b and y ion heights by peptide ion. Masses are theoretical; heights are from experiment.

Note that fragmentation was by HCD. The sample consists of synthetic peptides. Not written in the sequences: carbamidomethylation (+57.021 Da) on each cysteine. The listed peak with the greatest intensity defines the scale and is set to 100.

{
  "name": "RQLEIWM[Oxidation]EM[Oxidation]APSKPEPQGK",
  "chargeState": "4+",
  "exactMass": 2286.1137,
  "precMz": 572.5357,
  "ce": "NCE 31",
  "Mz": [147.1128, 204.1343, 264.1505, 285.1670, 328.1741, 332.1928, 392.2216, 398.2510, 413.7321, 429.2456, 484.2640, 487.2498, 487.8953, 519.7825, 527.2936, 549.9217, 551.7711, 558.2882, 593.3002, 640.3777, 655.3409, 657.8215, 668.3253, 731.3392, 783.4359, 824.3789, 826.4570, 865.4236, 870.4680, 880.9210, 967.5208, 973.4924, 1038.5579, 1102.5350, 1314.6359],
  "rel": [6, 9, 3, 5, 11, 2, 2, 15, 7, 31, 17, 4, 3, 16, 100, 9, 2, 3, 21, 99, 31, 35, 2, 55, 4, 19, 20, 2, 3, 2, 23, 3, 6, 2, 2],
  "assignment": ["y1", "y2", "b4^2", "b2", "y6^2", "y3", "y7^2", "b3", "b6^2", "y4", "y9^2", "b7^2", "y13^3", "y10^2", "b4", "y14^3", "b8^2", "y5", "y11^2", "b5", "y6", "y12^2", "y17^3", "y13^2", "y7", "y14^2", "b6", "b14^2", "y8", "y15^2", "y9", "b7", "y10", "b8", "y12"]
}

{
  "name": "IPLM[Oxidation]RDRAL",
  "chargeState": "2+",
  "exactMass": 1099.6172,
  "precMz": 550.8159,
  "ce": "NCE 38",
  "Mz": [132.1019, 211.1441, 359.2401, 449.7500, 485.2686, 494.2738],
  "rel": [35, 99, 100, 25, 26, 89],
  "assignment": ["y1", "b2", "y3", "b7^2", "b8^2", "y8^2"]
}

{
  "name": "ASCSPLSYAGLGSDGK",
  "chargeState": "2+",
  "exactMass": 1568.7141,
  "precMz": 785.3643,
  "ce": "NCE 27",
  "Mz": [319.1071, 406.1391, 463.2147, 582.7984, 626.3144, 633.3203, 704.3574, 706.3297, 867.4207, 954.4527, 1067.5367, 1164.5895, 1251.6216],
  "rel": [8, 13, 18, 23, 7, 18, 28, 13, 16, 33, 10, 100, 30],
  "assignment": ["b3", "b4", "y5", "y12^2", "y13^2", "y7", "y8", "y14^2", "y9", "y10", "y11", "y12", "y13"]
}

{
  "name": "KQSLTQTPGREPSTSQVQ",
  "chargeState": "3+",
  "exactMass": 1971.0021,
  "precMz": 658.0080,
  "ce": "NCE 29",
  "Mz": [147.0764, 246.1448, 257.1608, 343.6952, 394.2191, 457.2769, 558.3246, 593.2966, 613.8280, 643.8204, 649.3151, 686.3832, 705.8704, 756.3943, 787.4308, 799.9103, 858.4316, 863.9396, 913.4738, 1185.5858],
  "rel": [100, 12, 3, 1, 7, 2, 3, 9, 6, 7, 22, 6, 7, 14, 8, 20, 10, 91, 33, 2],
  "assignment": ["y1", "y2", "b2", "b6^2", "b7^2", "b4", "b5", "y11^2", "b11^2", "y12^2", "y6", "b6", "b13^2", "b14^2", "b7", "b15^2", "y16^2", "b16^2", "b17^2", "y11"]
}

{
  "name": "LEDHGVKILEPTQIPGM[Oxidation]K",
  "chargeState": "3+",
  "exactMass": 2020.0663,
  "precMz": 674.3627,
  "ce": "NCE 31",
  "Mz": [147.1128, 243.1339, 294.1482, 351.1697, 358.1609, 390.2060, 444.2364, 446.7480, 448.2224, 495.2198, 503.2900, 552.2413, 561.3065, 567.8113, 616.3377, 651.3097, 666.8615, 689.3651, 730.8908, 779.4046, 787.4329, 790.4128, 832.4636, 887.4655, 889.9771, 892.4887, 1005.5728, 1016.5081, 1129.5922, 1134.6154],
  "rel": [4, 12, 6, 5, 2, 2, 39, 16, 100, 8, 9, 9, 16, 11, 4, 36, 5, 9, 7, 19, 8, 12, 2, 45, 5, 19, 14, 7, 2, 24],
  "assignment": ["y1", "b2", "y2", "y3", "b3", "b7^2", "y8^2", "b8^2", "y4", "b4", "b9^2", "b5", "y5", "b10^2", "b11^2", "b6", "b12^2", "y6", "b13^2", "b7", "b14^2", "y7", "y15^2", "y8", "y16^2", "b8", "b9", "y9", "y10", "b10"]
}

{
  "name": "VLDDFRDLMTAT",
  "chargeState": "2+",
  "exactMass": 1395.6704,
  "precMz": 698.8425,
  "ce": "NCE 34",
  "Mz": [120.0655, 191.1026, 213.1598, 328.1867, 746.3832, 807.4029, 861.4101, 954.4713, 974.4942, 1069.4983, 1105.5347, 1184.5253, 1206.5823],
  "rel": [100, 82, 75, 11, 25, 13, 60, 30, 69, 21, 80, 63, 26],
  "assignment": ["y1", "y2", "b2", "b3", "b6", "y7", "b7", "y8", "b8", "y9", "b9", "y10", "b10"]
}

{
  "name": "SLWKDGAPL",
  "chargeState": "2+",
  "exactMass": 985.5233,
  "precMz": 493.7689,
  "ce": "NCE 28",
  "Mz": [132.1019, 201.1234, 229.1547, 387.2027, 393.7109, 428.2216, 600.3351, 630.3246, 687.3461, 758.3832, 786.4145],
  "rel": [8, 26, 100, 3, 2, 3, 14, 3, 3, 50, 65],
  "assignment": ["y1", "b2", "y2", "b3", "y7^2", "b8^2", "y6", "b5", "b6", "b7", "y7"]
}

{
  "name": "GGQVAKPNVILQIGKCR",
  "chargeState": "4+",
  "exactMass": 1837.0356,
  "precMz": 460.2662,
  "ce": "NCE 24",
  "Mz": [115.0502, 175.1190, 243.1088, 260.6367, 317.1787, 329.8638, 335.1496, 342.1772, 362.8866, 381.2080, 413.2143, 426.2403, 433.2518, 437.7500, 463.2446, 475.9501, 494.2920, 499.6292, 520.2661, 532.6520, 541.3093, 543.8262, 555.3152, 575.3382, 600.8477, 633.3501, 649.3741, 713.4216, 748.9401, 752.4050, 761.4087, 851.4734, 874.4927, 987.5768],
  "rel": [11, 1, 20, 1, 1, 1, 1, 4, 1, 2, 1, 1, 8, 12, 1, 14, 12, 55, 7, 100, 1, 3, 1, 9, 2, 4, 44, 3, 2, 1, 2, 1, 1, 1],
  "assignment": ["b2", "y1", "b3", "y4^2", "y5^2", "y8^3", "y2", "b4", "y9^3", "y6^2", "b5", "b9^2", "y11^3", "y7^2", "y3", "y12^3", "y8^2", "y13^3", "y4", "y14^3", "b6", "y9^2", "b16^3", "y15^3", "y10^2", "y5", "y11^2", "y12^2", "y13^2", "b8", "y6", "b9", "y7", "y8"]
}

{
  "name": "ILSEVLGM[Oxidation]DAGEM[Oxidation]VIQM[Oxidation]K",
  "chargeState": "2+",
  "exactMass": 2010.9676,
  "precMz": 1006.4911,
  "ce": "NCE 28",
  "Mz": [147.1128, 227.1754, 294.1482, 314.2074, 422.2068, 443.2500, 535.2908, 542.3184, 634.3593, 655.4025, 679.2935, 712.4240, 735.8355, 781.3947, 785.3697, 849.8910, 859.4594, 893.4070, 910.4373, 967.4587, 974.4863, 1038.4958, 1045.5234, 1102.5449, 1153.5228, 1231.5875, 1300.5582, 1357.5796, 1378.6229, 1470.6637, 1477.6913, 1569.7321, 1590.7754, 1785.8068],
  "rel": [3, 18, 28, 13, 39, 29, 33, 52, 11, 16, 7, 4, 10, 12, 7, 3, 3, 8, 9, 36, 55, 18, 4, 3, 32, 4, 17, 100, 3, 46, 6, 10, 4, 3],
  "assignment": ["y1", "b2", "y2", "b3", "y3", "b4", "y4", "b5", "y5", "b6", "y12^2", "b7", "y13^2", "y6", "y14^2", "y15^2", "b8", "y16^2", "y7", "y8", "b9", "y9", "b10", "b11", "y10", "b12", "y11", "y12", "b13", "y13", "b14", "y14", "b15", "y16"]
}

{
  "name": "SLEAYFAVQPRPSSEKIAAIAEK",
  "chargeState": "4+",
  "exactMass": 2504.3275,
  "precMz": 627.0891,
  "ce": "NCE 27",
  "Mz": [147.1128, 201.1234, 330.1660, 401.2031, 531.3137, 542.3054, 564.2664, 575.3282, 599.0073, 602.3508, 622.3483, 648.0301, 702.3845, 715.4349, 726.0635, 748.9252, 769.0778, 812.9545, 862.4887, 898.0073, 971.5414, 1053.0731],
  "rel": [16, 100, 33, 18, 4, 10, 15, 29, 44, 8, 8, 85, 76, 9, 67, 75, 56, 47, 56, 69, 62, 11],
  "assignment": ["y1", "b2", "b3", "b4", "y5", "y15^3", "b5", "y16^3", "y17^3", "y6", "y12^2", "y18^3", "y19^3", "y7", "y20^3", "y14^2", "y21^3", "y15^2", "y16^2", "y17^2", "y18^2", "y19^2"]
}

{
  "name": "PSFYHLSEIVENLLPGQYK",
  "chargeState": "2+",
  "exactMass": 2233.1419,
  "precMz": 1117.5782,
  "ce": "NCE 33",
  "Mz": [147.1128, 185.0921, 310.1761, 332.1605, 438.2347, 495.2562, 537.7664, 587.3006, 592.3090, 632.2827, 651.8219, 705.3930, 708.8433, 745.3668, 765.3854, 818.4771, 832.3988, 870.4700, 932.5200, 952.0016, 961.4414, 1044.5255, 1061.5626, 1069.0519, 1074.5255, 1160.6310, 1173.5939, 1273.7151, 1302.6365, 1402.7577, 1416.6794, 1489.7897, 1529.7634, 1602.8738, 1642.8475, 1739.9003, 1739.9326],
  "rel": [1, 2, 7, 7, 2, 5, 1, 1, 100, 17, 2, 12, 5, 17, 2, 2, 4, 3, 4, 1, 10, 1, 4, 1, 11, 5, 5, 3, 4, 2, 5, 7, 6, 3, 6, 1, 1],
  "assignment": ["y1", "b2", "y2", "b3", "y3", "y4", "b9^2", "b10^2", "y5", "b5", "b11^2", "y6", "b12^2", "b6", "b13^2", "y7", "b7", "y15^2", "y8", "y16^2", "b8", "b18^2", "y9", "y18^2", "b9", "y10", "b10", "y11", "b11", "y12", "b12", "y13", "b13", "y14", "b14", "b15", "y15"]
}

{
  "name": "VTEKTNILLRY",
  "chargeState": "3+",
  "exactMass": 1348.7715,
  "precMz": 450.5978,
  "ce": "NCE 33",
  "Mz": [182.0812, 201.1234, 338.1823, 393.7214, 451.2664, 458.2609, 510.8137, 559.3086, 564.3504, 575.3350, 625.8588, 673.3515, 677.4344, 786.4356, 791.4774, 892.5251, 1020.6201],
  "rel": [8, 13, 18, 2, 100, 3, 40, 5, 93, 8, 27, 15, 25, 6, 46, 91, 19],
  "assignment": ["y1", "b2", "y2", "b7^2", "y3", "b4", "y8^2", "b5", "y4", "y9^2", "y10^2", "b6", "y5", "b7", "y6", "y7", "y8"]
}